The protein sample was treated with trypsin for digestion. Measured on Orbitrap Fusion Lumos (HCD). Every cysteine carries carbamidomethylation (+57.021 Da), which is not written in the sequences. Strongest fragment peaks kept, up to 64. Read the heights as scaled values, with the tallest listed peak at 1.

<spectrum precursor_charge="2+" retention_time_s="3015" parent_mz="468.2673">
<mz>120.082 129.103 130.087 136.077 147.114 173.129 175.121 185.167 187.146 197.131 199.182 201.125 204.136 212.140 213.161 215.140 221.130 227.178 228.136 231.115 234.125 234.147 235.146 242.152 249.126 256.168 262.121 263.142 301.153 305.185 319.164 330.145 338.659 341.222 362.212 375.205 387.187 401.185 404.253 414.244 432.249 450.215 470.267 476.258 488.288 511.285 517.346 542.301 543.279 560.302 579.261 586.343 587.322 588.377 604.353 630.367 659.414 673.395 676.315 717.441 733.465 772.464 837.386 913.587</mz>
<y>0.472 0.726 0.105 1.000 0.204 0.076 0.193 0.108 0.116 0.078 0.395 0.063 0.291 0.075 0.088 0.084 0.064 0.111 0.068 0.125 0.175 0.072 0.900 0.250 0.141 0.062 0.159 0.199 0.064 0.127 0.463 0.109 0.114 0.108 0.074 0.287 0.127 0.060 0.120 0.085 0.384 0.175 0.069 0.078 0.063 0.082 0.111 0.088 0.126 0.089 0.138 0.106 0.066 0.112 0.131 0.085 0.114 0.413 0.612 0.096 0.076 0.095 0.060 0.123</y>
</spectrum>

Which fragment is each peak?
129.103	y(1)-18
130.087	y(1)-17
136.077	Y immonium
147.114	y(1)
204.136	y(2)
235.146	a(2)
263.142	b(2)
301.153	y(3)-18
319.164	y(3)
341.222	internal-VIQ
432.249	y(4)
470.267	internal-IQIN[+0.9840]
543.279	y(5)-17
673.395	y(6)
772.464	y(7)

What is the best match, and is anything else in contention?
YVIQIN[+0.9840]GK
Assignment confidence: firm, 99%
Other candidates: none

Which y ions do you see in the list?
y1, y2, y3, y4, y6 and y7.

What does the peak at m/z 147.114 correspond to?
The ion at m/z 147.114 is y(1), corresponding to the last residue (K), charge 1+.